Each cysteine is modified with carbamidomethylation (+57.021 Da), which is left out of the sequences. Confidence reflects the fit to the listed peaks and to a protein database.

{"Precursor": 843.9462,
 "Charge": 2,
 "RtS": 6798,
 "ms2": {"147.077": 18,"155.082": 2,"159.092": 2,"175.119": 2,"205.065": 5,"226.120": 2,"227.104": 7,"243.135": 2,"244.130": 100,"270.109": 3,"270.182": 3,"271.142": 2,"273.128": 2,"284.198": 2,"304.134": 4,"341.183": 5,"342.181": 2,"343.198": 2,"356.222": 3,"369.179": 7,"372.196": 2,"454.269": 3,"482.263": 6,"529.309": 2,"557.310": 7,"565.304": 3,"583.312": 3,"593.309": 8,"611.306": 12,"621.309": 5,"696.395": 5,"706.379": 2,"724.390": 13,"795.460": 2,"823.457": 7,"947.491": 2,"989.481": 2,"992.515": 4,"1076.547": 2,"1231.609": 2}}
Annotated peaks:
ion	m/z
y1	147.077
b2	205.065
y2-H2O	226.120
y2-NH3	227.104
internal LE	243.135
y2	244.130
internal PDG	270.109
internal GVL	270.182
b3	304.134
y3	343.198
internal LEL	356.222
internal PDGV	369.179
internal PDGVL	482.263
b6-CH4SO	557.310
internal PDGVLE	611.306
b6	621.309
b10	989.481
b12	1231.609
Candidate: GM(+15.99)VFGIPDGVLELVPQ (prob. 0.99)
Molecular formula: C77H123N17O23S; Precursor mass error: +4.7 ppm; Protein: Basement membrane-specific heparan sulfate proteoglycan core protein (HSPG2, P98160); Precursor neutral mass: 1685.878 Da; Termini: one end was not made by the enzyme; Residues whose order the peaks leave open: G1-M2, F4-I6, P7-V10, L11-E12

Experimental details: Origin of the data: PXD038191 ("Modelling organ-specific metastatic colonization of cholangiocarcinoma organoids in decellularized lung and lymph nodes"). Taxon: Homo sapiens. Conditions of this sample: material: decellularized lung tissue. The peptides come from proteins digested with trypsin. The measurements used Orbitrap Fusion Lumos as the mass spectrometer and HCD for fragmentation.